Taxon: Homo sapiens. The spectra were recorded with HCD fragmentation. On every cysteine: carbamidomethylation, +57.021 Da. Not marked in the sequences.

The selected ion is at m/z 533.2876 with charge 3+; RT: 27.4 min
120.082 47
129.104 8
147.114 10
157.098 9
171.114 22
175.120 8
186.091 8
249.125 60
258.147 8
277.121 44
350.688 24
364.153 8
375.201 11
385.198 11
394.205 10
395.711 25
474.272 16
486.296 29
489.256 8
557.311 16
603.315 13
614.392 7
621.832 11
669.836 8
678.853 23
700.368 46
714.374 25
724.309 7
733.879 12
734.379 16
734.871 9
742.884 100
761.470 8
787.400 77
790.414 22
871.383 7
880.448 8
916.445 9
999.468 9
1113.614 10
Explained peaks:
- y(1) +K, 147.11
- y(4) +PLE, 486.30
- y(5) +K, 614.39
- y(10), 1113.61
- y(10)++, 557.31
- y(11)++ +E, 621.83
- y(12)++ +N, 678.85
- y(13)++ +A, 714.37
- y(14)++ +G, 742.88
- b(2) +IG, 171.11
- y(1)-H2O, 129.10
- y(2)-H2O, 258.15
- y(14)-H2O++, 733.88
- imm. F, 120.08
- y(14)-H2O++ isotope, 734.38
Sequence: IGANEGTGHFKPLEK
Estimated confidence: near certain
Mods: none; Formula: C71H112N20O22; Monoisotopic mass: 1596.8260 Da; Precursor error: +9.4 ppm; Matched intensity: 42%; Source protein: Polycomb group RING finger protein 6 (PCGF6, Q9BYE7); Measured neutral mass: 1596.841 Da; Residues the ladder does not order: G6-F10, P12-E14